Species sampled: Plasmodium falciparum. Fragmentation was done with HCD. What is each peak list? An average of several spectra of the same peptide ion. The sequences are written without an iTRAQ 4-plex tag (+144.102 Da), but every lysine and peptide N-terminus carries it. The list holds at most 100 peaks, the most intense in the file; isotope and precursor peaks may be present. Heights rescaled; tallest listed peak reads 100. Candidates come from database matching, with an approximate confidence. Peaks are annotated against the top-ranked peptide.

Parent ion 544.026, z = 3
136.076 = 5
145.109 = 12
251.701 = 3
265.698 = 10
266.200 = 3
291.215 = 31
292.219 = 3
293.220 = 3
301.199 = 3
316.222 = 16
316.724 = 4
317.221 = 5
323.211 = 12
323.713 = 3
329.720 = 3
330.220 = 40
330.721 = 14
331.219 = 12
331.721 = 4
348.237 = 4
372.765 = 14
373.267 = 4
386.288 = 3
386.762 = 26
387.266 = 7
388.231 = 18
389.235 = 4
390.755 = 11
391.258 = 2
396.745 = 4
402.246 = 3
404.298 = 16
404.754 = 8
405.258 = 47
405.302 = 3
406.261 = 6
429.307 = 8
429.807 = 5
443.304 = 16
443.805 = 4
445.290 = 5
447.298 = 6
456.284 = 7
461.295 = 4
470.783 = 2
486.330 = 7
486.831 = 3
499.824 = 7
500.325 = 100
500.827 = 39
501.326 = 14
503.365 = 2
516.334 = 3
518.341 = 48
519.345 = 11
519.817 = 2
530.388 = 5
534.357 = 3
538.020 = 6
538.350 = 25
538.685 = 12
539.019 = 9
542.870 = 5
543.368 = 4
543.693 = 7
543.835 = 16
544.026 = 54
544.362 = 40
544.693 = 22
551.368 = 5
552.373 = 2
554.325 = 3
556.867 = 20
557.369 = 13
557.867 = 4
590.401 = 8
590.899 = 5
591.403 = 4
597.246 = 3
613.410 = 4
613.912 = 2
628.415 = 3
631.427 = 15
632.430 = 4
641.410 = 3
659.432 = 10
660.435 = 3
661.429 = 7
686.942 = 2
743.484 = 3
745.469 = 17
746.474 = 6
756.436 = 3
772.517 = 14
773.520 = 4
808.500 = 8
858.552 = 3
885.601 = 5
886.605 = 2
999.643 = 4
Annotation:
291.22 y1
405.26 y2
518.34 y3
631.43 y4
745.47 y5
858.55 y6
686.94 y9^2
530.39 b2
265.70 b2^2
659.43 b3
330.22 b3^2
772.52 b4
386.76 b4^2
885.60 b5
443.30 b5^2
999.64 b6
500.33 b6^2
556.87 b7^2
613.41 b8^2
388.23 y2-NH3
661.43 b9-H2O^2
538.02 prec-H2O^3
538.35 prec-NH3^3
544.03 prec^3
402.25 int(KE)
628.42 int(KELI)
145.11 cleaved tag
266.20 b2^2 13C
292.22 y1 13C
330.72 b3^2 13C
331.22 b3^2 13C2
331.72 b3^2 13C3
387.27 b4^2 13C
389.24 y2-NH3 13C
406.26 y2 13C
443.81 b5^2 13C
500.83 b6^2 13C
501.33 b6^2 13C2
519.35 y3 13C
538.69 prec-NH3^3 13C
539.02 prec-NH3^3 13C2
544.36 prec^3 13C
544.69 prec^3 13C2
557.37 b7^2 13C
557.87 b7^2 13C2
613.91 b8^2 13C
632.43 y4 13C
660.44 b3 13C
746.47 y5 13C
773.52 b4 13C
886.61 b5 13C
Interpretation: LKELINLLNK
Est. probability: 0.99
PTMs: only the fixed ones
Molecular formula: C67[13C]9H136N17[15N]3O18
Theoretical neutral mass: 1629.0554 Da
Intensity explained: 75%
Residues whose order the peaks leave open: none